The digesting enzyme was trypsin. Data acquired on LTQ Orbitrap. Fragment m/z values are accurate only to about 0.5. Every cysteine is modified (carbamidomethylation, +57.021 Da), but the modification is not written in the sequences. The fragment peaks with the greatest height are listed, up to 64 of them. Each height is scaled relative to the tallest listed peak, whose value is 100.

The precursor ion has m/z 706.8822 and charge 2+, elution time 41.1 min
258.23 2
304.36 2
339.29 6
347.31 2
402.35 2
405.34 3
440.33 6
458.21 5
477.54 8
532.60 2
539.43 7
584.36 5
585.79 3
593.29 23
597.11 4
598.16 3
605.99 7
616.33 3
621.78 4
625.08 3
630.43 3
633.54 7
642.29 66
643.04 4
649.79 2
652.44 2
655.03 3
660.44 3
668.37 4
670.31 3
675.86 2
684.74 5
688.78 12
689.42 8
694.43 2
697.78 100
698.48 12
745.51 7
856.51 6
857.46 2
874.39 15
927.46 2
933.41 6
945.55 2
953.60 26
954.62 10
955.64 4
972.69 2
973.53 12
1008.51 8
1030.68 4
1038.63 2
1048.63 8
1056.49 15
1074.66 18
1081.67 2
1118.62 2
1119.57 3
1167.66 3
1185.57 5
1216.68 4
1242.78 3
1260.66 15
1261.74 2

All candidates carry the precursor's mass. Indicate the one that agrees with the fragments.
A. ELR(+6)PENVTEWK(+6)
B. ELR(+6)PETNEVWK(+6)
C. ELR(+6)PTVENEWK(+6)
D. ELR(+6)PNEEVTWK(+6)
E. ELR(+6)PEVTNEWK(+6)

D - ELR(+6)PNEEVTWK(+6).

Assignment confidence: high
Interpreted peaks:
- 339.29: y(2)
- 440.33: y(3)
- 539.43: y(4)
- 668.37: y(5)
- 1008.51: y(8)
- 642.29: y(10)++
- 405.34: b(3)
- 616.33: b(5)
- 745.51: b(6)
- 874.39: b(7)
- 973.53: b(8)
- 1074.66: b(9)
- 1260.66: b(10)
- 856.51: b(7)-H2O
- 1056.49: b(9)-H2O
- 1242.78: b(10)-H2O
- 945.55: a(8)
- 697.78: prec-H2O++
- 1261.74: b(10) iso1